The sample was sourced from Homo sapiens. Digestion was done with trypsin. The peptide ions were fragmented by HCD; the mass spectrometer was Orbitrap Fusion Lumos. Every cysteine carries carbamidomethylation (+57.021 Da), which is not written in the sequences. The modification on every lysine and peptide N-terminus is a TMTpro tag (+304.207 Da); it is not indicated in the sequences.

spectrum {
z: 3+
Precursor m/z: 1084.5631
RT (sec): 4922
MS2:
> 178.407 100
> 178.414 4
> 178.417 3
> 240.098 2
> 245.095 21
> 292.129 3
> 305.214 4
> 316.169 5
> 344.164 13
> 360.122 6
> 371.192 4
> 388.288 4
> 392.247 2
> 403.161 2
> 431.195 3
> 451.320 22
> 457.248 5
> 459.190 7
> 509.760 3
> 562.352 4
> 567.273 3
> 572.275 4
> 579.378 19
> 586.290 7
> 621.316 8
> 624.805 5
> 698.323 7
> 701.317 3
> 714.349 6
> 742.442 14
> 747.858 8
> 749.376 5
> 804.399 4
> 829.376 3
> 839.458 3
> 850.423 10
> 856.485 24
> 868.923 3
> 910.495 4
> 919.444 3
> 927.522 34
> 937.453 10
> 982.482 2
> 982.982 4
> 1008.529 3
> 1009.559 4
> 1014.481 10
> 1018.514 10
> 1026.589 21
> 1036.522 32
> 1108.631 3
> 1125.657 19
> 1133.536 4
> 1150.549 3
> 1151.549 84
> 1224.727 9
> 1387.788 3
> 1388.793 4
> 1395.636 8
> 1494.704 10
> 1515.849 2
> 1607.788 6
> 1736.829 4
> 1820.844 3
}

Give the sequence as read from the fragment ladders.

For precursor m/z 1084.5631 and charge 3+: neutral mass 3250.667 Da.

y series from the C-terminal end, starting value H2O + H+ (19.018):
y1 451.320: +432.302 = K(+304.21)
y2 579.378: +128.058 = Q
y3 742.442: +163.064 = Y
y4 856.485: +114.043 = N
y5 927.522: +71.037 = A
y6 1026.589: +99.067 = V
y7 1125.657: +99.068 = V
y8 1224.727: +99.070 = V
y9 1387.788: +163.061 = Y
y10 1515.849: +128.061 = Q
Remaining mass between the last y ion and MH+: 1735.83 = an unassigned stretch

b series, read from the N-terminus, beginning at a proton (1.007):
b1 392.247: +391.240 = S with the terminal +304.21
b? 621.316: +229.069 = a gap that fits D + N (order open)
b? 749.376: +128.060 = Q
b? 850.423: +101.047 = T
b? 937.453: +87.030 = S
b? 1036.522: +99.069 = V
b? 1151.549: +115.027 = D
b? 1395.636: +244.087 = a gap that fits D + E, or M(+15.99) + P (order open)
b? 1494.704: +99.068 = V
b? 1607.788: +113.084 = L/I
b? 1736.829: +129.041 = E

Combined: S<gap 229.069>QTSVD<gap 244.087>VLEQYVVVANYQK. These steps give only the mass of each gap. Mass does not tell L from I, so L stands for either.

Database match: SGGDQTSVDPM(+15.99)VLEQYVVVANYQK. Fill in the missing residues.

229.069: GGD, 229.070 by calculation
244.087: PM(+15.99), 244.088 by calculation
Its calculated mass is 3250.668 Da, and the precursor gives 3250.667.

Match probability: 99%
Labelled peaks: int PM(+15.99) at 245.095, int QY at 292.129, whole tag at 305.214, int PM(+15.99)V at 344.164, int DPM(+15.99) at 360.122, int LEQ at 371.192, b1 at 392.247, y1 at 451.320, int PM(+15.99)VL at 457.248, int VDPM(+15.99) at 459.190, y2-17 at 562.352, y2 at 579.378, int PM(+15.99)VLE at 586.290, b4 at 621.316, int PM(+15.99)VLEQ at 714.349, y3 at 742.442, b5 at 749.376, y4-17 at 839.458, b6 at 850.423, y4 at 856.485, y5-17 at 910.495, b7-18 at 919.444, y5 at 927.522, b7 at 937.453, a8 at 1008.529, y6-17 at 1009.559, b8-18 at 1018.514, y6 at 1026.589, b8 at 1036.522, y7-17 at 1108.631, y7 at 1125.657, b9-18 at 1133.536, b9 at 1151.549, y8 at 1224.727, y9 at 1387.788, y9 M+1 at 1388.793, b11 at 1395.636, b12 at 1494.704, y10 at 1515.849, b13 at 1607.788, b14 at 1736.829